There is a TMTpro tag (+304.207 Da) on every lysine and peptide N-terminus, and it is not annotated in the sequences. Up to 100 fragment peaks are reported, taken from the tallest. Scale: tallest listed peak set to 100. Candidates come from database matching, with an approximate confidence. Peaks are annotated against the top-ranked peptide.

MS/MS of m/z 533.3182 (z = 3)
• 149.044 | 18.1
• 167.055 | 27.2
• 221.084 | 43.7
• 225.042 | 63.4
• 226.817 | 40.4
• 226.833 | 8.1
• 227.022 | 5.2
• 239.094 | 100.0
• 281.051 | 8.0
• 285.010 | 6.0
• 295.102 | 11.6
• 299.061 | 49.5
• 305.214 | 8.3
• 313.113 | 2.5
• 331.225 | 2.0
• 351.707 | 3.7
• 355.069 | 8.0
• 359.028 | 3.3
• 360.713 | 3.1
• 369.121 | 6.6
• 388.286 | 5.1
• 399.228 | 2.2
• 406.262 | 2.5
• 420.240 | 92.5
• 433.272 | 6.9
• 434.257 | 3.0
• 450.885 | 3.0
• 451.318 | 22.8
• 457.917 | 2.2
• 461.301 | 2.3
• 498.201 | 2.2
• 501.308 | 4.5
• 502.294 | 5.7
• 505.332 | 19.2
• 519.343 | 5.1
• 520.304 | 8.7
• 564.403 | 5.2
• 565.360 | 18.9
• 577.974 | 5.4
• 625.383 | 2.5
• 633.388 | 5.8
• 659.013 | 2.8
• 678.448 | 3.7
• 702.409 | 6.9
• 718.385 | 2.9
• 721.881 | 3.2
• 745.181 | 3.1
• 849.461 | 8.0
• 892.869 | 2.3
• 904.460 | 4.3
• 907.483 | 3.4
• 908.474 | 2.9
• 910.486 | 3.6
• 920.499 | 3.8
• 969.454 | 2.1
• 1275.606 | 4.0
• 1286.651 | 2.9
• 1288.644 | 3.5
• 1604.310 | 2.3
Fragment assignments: 451.318 -> y1+, 565.360 -> y2+, 520.304 -> b2+, 305.214 -> whole tag, 849.461 -> b5+, 433.272 -> b1+, 702.409 -> b4-H2O+, 633.388 -> b3+, 502.294 -> b2-H2O+, 920.499 -> b6+, 678.448 -> y3+
Peptide matches:
* QSISEAINK (0.90)
Mods: only the fixed ones
Calculated monoisotopic mass: 1596.9332 Da
Bond coverage: 7 of 8
Residues whose order the peaks leave open: S4-E5

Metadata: Proteolytic enzyme: trypsin. MS/MS acquired on Orbitrap Fusion Lumos.